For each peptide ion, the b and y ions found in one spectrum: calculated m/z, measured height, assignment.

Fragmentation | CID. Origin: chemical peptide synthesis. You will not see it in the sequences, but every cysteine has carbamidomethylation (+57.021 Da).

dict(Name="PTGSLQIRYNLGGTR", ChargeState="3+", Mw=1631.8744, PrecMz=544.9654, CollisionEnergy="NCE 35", msms=[(167.098, 1, "y3^2"), (175.119, 3, "y1"), (199.108, 40, "b2"), (256.129, 6, "b3"), (276.167, 4, "y2"), (333.188, 27, "y3"), (343.161, 10, "b4"), (390.210, 34, "y4"), (427.248, 16, "b8^2"), (456.245, 11, "b5"), (468.754, 39, "y8^2"), (503.294, 22, "y5"), (508.780, 10, "b9^2"), (525.296, 33, "y9^2"), (565.801, 17, "b10^2"), (584.304, 8, "b6"), (589.325, 57, "y10^2"), (617.337, 7, "y6"), (622.343, 15, "b11^2"), (645.867, 69, "y11^2"), (689.383, 64, "y12^2"), (697.388, 5, "b7"), (717.894, 999, "y13^2"), (729.889, 8, "b14^2"), (768.418, 718, "y14^2"), (780.400, 7, "y7"), (853.489, 3, "b8"), (1016.552, 1, "b9"), (1130.595, 1, "b10")])

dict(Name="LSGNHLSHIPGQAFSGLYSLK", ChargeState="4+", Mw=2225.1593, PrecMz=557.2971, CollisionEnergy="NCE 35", msms=[(174.118, 1, "y3^2"), (201.123, 7, "b2"), (255.650, 11, "y4^2"), (258.145, 4, "b3"), (260.197, 7, "y2"), (312.192, 14, "y5^2"), (320.507, 1, "b9^3"), (340.703, 34, "y6^2"), (347.229, 36, "y3"), (355.185, 6, "b7^2"), (371.865, 1, "b11^3"), (372.188, 1, "b4"), (384.219, 98, "y7^2"), (414.551, 84, "b12^3"), (423.714, 30, "b8^2"), (438.230, 252, "b13^3"), (457.753, 130, "y8^2"), (480.257, 141, "b9^2"), (487.253, 222, "b14^3"), (493.271, 24, "y9^2"), (509.247, 3, "b5"), (510.292, 240, "y4"), (516.264, 355, "b15^3"), (535.271, 33, "b16^3"), (535.619, 33, "y15^3"), (572.965, 31, "b17^3"), (573.314, 31, "y16^3"), (585.811, 4, "y11^2"), (619.000, 1, "y17^3"), (621.323, 113, "b12^2"), (622.331, 13, "b6"), (623.376, 57, "y5"), (627.320, 28, "b18^3"), (634.338, 13, "y12^2"), (656.841, 999, "b13^2"), (657.015, 999, "y18^3"), (676.022, 24, "y19^3"), (680.398, 224, "y6"), (690.880, 5, "y13^2"), (705.032, 20, "y20^3"), (709.363, 5, "b7"), (730.376, 238, "b14^2"), (759.409, 6, "y14^2"), (767.430, 414, "y7"), (773.892, 61, "b15^2"), (802.402, 157, "b16^2"), (802.925, 157, "y15^2"), (846.422, 14, "b8"), (858.944, 36, "b17^2"), (914.498, 52, "y8"), (940.476, 2, "b18^2"), (959.506, 21, "b9"), (983.992, 3, "b19^2"), (985.535, 17, "y9"), (1013.529, 1, "y19^2"), (1170.615, 2, "y11")])

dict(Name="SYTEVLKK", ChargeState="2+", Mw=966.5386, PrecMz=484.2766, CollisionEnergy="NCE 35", msms=[(147.113, 43, "y1"), (244.184, 8, "y4^2"), (251.103, 165, "b2"), (275.208, 61, "y2"), (352.150, 72, "b3"), (359.229, 176, "y6^2"), (388.292, 95, "y3"), (440.761, 142, "y7^2"), (487.360, 18, "y4"), (580.261, 58, "b5"), (616.403, 196, "y5"), (693.345, 67, "b6"), (717.451, 999, "y6"), (821.440, 48, "b7"), (880.514, 7, "y7")])

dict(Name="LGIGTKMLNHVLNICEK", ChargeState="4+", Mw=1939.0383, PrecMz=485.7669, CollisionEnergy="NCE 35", msms=[(147.113, 15, "y1"), (171.113, 223, "b2"), (275.139, 49, "y4^2"), (276.155, 34, "y2"), (284.197, 125, "b3"), (285.684, 50, "b6^2"), (332.160, 28, "y5^2"), (338.180, 30, "y8^3"), (341.218, 68, "b4"), (351.204, 26, "b7^2"), (355.867, 230, "b10^3"), (376.194, 15, "y9^3"), (388.702, 560, "y6^2"), (388.890, 560, "b11^3"), (413.889, 51, "y10^3"), (426.585, 295, "b12^3"), (436.186, 302, "y3"), (438.236, 107, "y7^2"), (442.266, 121, "b5"), (457.569, 394, "y11^3"), (464.599, 171, "b13^3"), (464.768, 171, "b9^2"), (500.267, 49, "y12^3"), (502.294, 47, "b14^3"), (506.766, 56, "y8^2"), (533.297, 932, "b10^2"), (549.270, 221, "y4"), (555.637, 44, "b15^3"), (563.787, 117, "y9^2"), (570.361, 235, "b6"), (582.832, 412, "b11^2"), (598.652, 169, "b16^3"), (620.329, 215, "y10^2"), (639.374, 105, "b12^2"), (663.313, 567, "y5"), (685.850, 241, "y11^2"), (696.395, 434, "b13^2"), (701.401, 44, "b7"), (752.937, 107, "b14^2"), (776.397, 999, "y6"), (800.421, 29, "y13^2"), (814.486, 9, "b8"), (828.932, 177, "y14^2"), (832.952, 22, "b15^2"), (875.466, 109, "y7"), (885.474, 7, "y15^2"), (897.474, 6, "b16^2"), (913.984, 5, "y16^2"), (928.528, 30, "b9"), (1065.587, 4, "b10"), (1126.567, 3, "y9")])

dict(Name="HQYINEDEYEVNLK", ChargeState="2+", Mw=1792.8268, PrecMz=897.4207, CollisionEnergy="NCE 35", msms=[(260.197, 13, "y2"), (266.125, 56, "b2"), (374.240, 90, "y3"), (429.188, 117, "b3"), (450.696, 19, "b7^2"), (473.308, 131, "y4"), (505.245, 15, "y8^2"), (515.217, 14, "b8^2"), (542.272, 136, "b4"), (602.351, 66, "y5"), (626.788, 23, "y10^2"), (656.315, 59, "b5"), (661.270, 43, "b10^2"), (683.330, 7, "y11^2"), (710.804, 42, "b11^2"), (764.862, 37, "y12^2"), (765.414, 140, "y6"), (767.826, 60, "b12^2"), (785.358, 149, "b6"), (824.368, 171, "b13^2"), (828.891, 287, "y13^2"), (900.385, 55, "b7"), (1009.484, 194, "y8"), (1029.427, 115, "b8"), (1138.526, 142, "y9"), (1192.491, 163, "b9"), (1252.569, 387, "y10"), (1321.533, 181, "b10"), (1365.653, 371, "y11"), (1420.602, 239, "b11"), (1528.717, 999, "y12"), (1534.645, 99, "b12"), (1647.729, 81, "b13"), (1656.775, 46, "y13")])

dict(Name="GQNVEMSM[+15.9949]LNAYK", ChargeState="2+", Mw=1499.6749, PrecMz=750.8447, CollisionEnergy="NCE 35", msms=[(300.130, 54, "b3"), (310.176, 113, "y2"), (378.191, 8, "y6^2"), (381.213, 125, "y3"), (399.199, 204, "b4"), (421.707, 5, "y7^2"), (487.228, 6, "y8^2"), (495.256, 173, "y4"), (528.241, 85, "b5"), (601.283, 7, "y10^2"), (608.340, 114, "y5"), (658.305, 142, "y11^2"), (659.282, 150, "b6"), (722.334, 34, "y12^2"), (746.314, 27, "b7"), (755.376, 29, "y6"), (842.408, 385, "y7"), (893.349, 51, "b8"), (973.448, 408, "y8"), (1006.433, 135, "b9"), (1102.491, 999, "y9"), (1120.476, 128, "b10"), (1191.513, 170, "b11"), (1201.559, 156, "y10"), (1315.602, 160, "y11"), (1354.577, 125, "b12")])